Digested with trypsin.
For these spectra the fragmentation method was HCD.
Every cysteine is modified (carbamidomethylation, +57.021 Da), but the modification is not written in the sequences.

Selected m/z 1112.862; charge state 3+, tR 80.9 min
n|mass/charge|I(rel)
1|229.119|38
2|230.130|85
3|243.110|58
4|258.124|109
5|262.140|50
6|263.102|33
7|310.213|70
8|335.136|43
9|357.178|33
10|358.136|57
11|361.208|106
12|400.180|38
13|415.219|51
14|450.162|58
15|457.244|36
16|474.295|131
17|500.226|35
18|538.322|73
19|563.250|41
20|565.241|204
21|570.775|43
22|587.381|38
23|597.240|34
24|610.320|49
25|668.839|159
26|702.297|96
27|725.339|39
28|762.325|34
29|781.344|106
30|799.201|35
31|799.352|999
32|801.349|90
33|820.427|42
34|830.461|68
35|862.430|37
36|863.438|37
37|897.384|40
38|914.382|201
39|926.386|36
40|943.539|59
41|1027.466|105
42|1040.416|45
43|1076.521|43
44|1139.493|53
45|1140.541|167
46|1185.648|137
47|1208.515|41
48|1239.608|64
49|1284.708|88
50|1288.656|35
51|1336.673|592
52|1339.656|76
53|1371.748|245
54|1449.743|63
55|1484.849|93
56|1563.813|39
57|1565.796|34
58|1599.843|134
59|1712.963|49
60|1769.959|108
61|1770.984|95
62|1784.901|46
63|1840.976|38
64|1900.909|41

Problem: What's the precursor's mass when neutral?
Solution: 3335.564 Da, which is the difference m/z − 1.00728 multiplied by 3.

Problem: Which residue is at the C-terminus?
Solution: Lysine [K].

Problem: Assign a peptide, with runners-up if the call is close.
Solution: AWGGQDFYDVSLVDGYNLPVLIDPHGGSGCK
Posterior probability: 99%
Runners-up: none found

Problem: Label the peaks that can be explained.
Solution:
ion	m/z
y8	799.352
y13	1336.673
y6	565.241
y9	914.382
y11	1140.541
y13 2+	668.839
b2	258.124
y8-H2O	781.344
y10	1027.466
y7	702.297
a2	230.130
internal PVLID	538.322
internal LPV	310.213
y12	1239.608
y14	1449.743
internal DGYN	450.162
internal GGQ	243.110
internal GGQD	358.136
b10	1139.493
internal DVSL	415.219
b9	1040.416
y11 2+	570.775
internal GYN	335.136
b11-H2O	1208.515
y15	1563.813
internal ID	229.119
y8 2+	400.180
b5	500.226
b7	762.325
b6-H2O	597.240
internal DF	263.102
Further peaks fit a co-eluting peptide: TIGNAGLDISVNQLNEIIVDK [z=2] - y2 262.140, y3 361.208, b5 457.244, y4 474.295, y5 587.381, y7 830.461, y10 1185.648, y12 1371.748, y16 1769.959